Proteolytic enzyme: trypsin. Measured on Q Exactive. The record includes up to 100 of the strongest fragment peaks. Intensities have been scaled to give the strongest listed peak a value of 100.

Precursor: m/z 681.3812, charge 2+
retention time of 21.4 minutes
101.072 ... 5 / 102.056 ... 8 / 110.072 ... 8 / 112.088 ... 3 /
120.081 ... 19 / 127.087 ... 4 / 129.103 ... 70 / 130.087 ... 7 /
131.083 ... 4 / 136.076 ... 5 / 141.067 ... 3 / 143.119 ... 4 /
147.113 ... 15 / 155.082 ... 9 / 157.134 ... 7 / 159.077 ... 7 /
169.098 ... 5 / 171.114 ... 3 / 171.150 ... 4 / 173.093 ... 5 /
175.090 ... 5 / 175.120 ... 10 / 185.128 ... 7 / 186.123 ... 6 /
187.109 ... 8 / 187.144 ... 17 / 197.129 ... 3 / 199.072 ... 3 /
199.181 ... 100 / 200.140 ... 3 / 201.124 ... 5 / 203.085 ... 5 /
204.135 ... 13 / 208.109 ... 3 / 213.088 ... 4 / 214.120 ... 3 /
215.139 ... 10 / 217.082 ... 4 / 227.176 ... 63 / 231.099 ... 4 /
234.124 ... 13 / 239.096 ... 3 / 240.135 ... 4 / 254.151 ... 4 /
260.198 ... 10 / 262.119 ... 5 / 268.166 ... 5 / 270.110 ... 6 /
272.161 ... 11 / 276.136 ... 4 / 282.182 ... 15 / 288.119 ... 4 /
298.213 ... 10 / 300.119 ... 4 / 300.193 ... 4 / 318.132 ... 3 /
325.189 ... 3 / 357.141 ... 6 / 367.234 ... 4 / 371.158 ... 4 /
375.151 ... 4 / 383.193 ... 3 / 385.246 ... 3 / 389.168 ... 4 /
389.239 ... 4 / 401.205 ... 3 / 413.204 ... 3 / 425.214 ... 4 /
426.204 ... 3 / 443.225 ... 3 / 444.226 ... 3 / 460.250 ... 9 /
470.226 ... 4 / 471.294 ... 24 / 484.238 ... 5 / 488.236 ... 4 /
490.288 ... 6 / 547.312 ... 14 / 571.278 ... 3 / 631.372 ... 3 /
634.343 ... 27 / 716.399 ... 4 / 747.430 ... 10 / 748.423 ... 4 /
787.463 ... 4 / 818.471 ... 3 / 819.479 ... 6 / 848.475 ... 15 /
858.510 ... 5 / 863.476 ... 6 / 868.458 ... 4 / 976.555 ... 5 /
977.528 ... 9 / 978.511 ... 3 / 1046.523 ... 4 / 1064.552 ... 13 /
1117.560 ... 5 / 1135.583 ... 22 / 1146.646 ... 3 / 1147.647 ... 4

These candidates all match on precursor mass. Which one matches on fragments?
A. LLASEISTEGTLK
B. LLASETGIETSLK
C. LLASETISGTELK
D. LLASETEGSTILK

C, that is, LLASETISGTELK.

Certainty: 0.99
Fragment ions: 199.181 a2, 129.103 y1-H2O, 227.176 b2, 634.343 y6, 1135.583 y11, 147.113 y1, 848.475 y8, 547.312 y5, 1064.552 y10, 272.161 internal LAS, 298.213 b3, 260.198 y2, 747.430 y7, 102.056 Imm-E, 130.087 y1-NH3, 270.110 internal ASE-H2O, 490.288 y4, 389.239 y3, 288.119 internal ASE, 254.151 internal LAS-H2O, 375.151 internal SGTE, 300.119 internal SET-H2O, 367.234 b4-H2O, 389.168 internal ASET, 401.205 internal LASE, 385.246 b4, 318.132 internal SET